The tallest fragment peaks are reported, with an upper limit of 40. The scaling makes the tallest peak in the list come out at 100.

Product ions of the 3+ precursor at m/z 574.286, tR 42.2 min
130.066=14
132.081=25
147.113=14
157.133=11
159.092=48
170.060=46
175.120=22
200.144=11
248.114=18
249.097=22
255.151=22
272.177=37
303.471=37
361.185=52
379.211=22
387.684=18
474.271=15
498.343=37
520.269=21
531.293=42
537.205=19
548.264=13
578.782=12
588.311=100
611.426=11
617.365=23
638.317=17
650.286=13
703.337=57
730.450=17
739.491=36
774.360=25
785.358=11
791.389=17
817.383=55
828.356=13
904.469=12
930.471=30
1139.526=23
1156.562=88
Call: WLQHPEINDGGLGER
Confidence: 99%
Matched intensity: 63%
Bond coverage: 9 of 14
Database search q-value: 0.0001
Protein match: Vinculin (Vinc, O46037)
Neutral mass: 1719.836 Da
Stretches of unproven order: W1-H4, P5-E6, G13-E14
Fragment assignments:
588.311,y6
1156.562,y11
703.337,y7
817.383,y8
361.185,y3
159.092,W immonium
531.293,y5
272.177,a2
930.471,y9
774.360,b6-17
1139.526,y11-17
175.120,y1
379.211,internal-LQH
387.684,b6-17(2+)
638.317,y12-18(2+)
791.389,b6
474.271,y4
548.264,b4-17
578.782,y11(2+)
904.469,b7

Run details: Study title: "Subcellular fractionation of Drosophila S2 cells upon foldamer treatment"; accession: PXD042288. The sample analysed here came from Drosophila melanogaster. Experimental condition: material: cultured cells; medium: Schneider's Drosophila medium; time: 48 h. Digestion protease: trypsin. Note that the data were acquired on Q Exactive HF with HCD fragmentation.